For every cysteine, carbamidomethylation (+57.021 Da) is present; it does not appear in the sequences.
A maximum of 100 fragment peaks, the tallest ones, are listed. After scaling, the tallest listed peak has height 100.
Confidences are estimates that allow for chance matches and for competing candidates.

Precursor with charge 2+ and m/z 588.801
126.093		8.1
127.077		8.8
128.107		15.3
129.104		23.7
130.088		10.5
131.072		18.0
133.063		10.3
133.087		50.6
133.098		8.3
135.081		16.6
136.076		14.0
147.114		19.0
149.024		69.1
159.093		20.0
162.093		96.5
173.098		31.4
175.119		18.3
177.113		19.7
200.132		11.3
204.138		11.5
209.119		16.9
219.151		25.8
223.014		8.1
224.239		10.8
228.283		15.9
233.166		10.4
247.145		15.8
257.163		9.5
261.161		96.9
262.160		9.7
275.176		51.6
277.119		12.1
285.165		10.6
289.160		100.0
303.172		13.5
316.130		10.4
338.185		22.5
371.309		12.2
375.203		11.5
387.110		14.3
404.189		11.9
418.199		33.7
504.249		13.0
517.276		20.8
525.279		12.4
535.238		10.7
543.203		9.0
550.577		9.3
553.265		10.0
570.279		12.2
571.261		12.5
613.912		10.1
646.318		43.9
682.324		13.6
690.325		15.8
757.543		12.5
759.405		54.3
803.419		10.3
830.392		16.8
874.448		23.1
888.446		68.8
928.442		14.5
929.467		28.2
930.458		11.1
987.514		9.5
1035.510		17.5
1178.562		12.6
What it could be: {"(+42.01)-VFEIEIDGGR": "probable, 90%"}
Elemental formula: C52H81N13O18
Matched intensity: 32%
Bond coverage: 8 of 9
Residues the ladder does not order: none
Assignments: [(175.119, "y1+"), (261.161, "a2+"), (289.160, "b2+"), (404.189, "y4+"), (418.199, "b3+"), (517.276, "y5+"), (646.318, "y6+"), (759.405, "y7+"), (888.446, "b7+"), (1035.510, "y9+")]

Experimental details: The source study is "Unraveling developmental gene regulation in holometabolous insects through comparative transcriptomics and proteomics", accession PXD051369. The sample was obtained from Bombyx mori. Developmental time course of the silkworm Bombyx mori covering egg, larval, pupal and adult stages, profiled by paired proteomics and 3' RNA-seq from the same whole-animal samples. Five pooled replicates per timepoint were measured by label-free single-shot proteomics to characterise stage-specific protein dynamics and compare them with transcripts and with Drosophila melanogaster. Sample details: material: whole animal; time: egg, freshly laid (white); stage: egg. enzyme=trypsin. The fragmentation method was HCD, and the measurements were made on Orbitrap Exploris 480.